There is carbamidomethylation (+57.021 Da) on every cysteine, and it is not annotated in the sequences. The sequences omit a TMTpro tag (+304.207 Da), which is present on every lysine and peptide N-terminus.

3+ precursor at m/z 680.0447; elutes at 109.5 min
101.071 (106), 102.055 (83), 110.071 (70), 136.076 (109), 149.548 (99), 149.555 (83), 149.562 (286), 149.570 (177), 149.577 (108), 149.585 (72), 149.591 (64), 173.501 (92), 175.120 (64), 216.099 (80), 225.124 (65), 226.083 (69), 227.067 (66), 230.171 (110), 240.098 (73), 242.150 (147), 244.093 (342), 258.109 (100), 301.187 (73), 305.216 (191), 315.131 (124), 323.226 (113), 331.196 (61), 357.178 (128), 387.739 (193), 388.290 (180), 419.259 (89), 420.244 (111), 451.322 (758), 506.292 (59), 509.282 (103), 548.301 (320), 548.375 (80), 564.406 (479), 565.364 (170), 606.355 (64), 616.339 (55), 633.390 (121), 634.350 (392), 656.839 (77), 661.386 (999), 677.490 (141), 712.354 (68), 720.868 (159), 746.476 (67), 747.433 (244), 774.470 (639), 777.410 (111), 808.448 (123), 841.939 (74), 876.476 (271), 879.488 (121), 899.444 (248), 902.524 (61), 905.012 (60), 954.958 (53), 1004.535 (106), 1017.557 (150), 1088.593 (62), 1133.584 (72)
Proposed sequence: DQLIQDAAAENNK
Posterior probability: 90%
Close rivals: -
Modified residues: only the fixed ones; Calculated mass: 2037.0988 Da; Bonds covered: 11 of 12; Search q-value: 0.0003; Organism: Mus musculus; Order not shown by the fragments: E10-N11
Peak identities: b3 = 661.386; y1 = 451.322; b4 = 774.470; b2 = 548.301; tag ion = 305.216; y2 = 565.364; b6 = 1017.557; internal IQD = 357.178; internal QDA = 315.131; y4 = 808.448; a3 = 633.390; y5 = 879.488; b1 = 420.244; immonium Q = 101.071; y7-NH3 = 1004.535; internal DAA = 258.109; immonium E = 102.055; a4 = 746.476; b7 = 1088.593; b5 = 902.524

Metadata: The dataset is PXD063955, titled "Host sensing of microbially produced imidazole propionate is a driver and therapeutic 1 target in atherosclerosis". The sample was taken from Mus musculus. Cleavage enzyme: trypsin. Run on Orbitrap Fusion, fragmented with HCD.